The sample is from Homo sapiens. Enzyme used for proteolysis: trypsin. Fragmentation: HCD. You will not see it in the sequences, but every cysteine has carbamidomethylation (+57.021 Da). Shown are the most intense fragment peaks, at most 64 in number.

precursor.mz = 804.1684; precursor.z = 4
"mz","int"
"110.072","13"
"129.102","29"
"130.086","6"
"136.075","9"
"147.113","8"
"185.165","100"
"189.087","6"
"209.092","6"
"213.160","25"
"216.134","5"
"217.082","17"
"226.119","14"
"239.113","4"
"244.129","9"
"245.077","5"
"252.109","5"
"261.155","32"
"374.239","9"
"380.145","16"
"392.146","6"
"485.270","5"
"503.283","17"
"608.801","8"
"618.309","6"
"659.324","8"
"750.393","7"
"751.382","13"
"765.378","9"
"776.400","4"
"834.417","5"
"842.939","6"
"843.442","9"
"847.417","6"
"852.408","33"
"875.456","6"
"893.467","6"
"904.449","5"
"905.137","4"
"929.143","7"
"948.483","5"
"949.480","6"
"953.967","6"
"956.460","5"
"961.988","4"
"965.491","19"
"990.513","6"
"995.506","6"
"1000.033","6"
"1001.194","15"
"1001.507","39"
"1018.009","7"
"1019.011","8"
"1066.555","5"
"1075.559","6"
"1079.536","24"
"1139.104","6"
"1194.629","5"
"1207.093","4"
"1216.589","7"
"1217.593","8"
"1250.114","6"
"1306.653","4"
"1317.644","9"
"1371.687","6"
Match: LVSEYMSKKIKVDEFVTHNLSFDEINK
Confidence: 99%
Competing matches: none in contention
Theoretical neutral mass: 3212.6428 Da; Share of listed intensity explained: 69%; Bond coverage: 16 of 26; Species: Homo sapiens; Precursor neutral mass: 3212.644 Da; Residues the ladder does not order: L1-V2, S3-E4, Y5-K9, V12-V16
Fragment ions: 110.072 = immonium H | 129.102 = y1-H2O | 130.086 = y1-NH3 | 136.075 = immonium Y | 147.113 = y1 | 185.165 = a2 | 189.087 = int. SE-CO | 213.160 = b2 | 216.134 = int. SK | 217.082 = int. SE | 239.113 = int. TH | 244.129 = y2-NH3 | 245.077 = int. DE | 252.109 = int. HN | 261.155 = y2 | 374.239 = y3 | 380.145 = int. SEY | 392.146 = int. DEF | 485.270 = y4-H2O | 503.283 = y4 | 608.801 = y10++ | 618.309 = y5 | 659.324 = y11++ | 750.393 = b19+++ | 765.378 = y6 | 852.408 = y7 | 929.143 = y23+++ | 953.967 = y16++ | 965.491 = y8 | 1018.009 = y17++ | 1066.555 = b9 | 1079.536 = y9 | 1216.589 = y10 | 1217.593 = y10 iso1 | 1317.644 = y11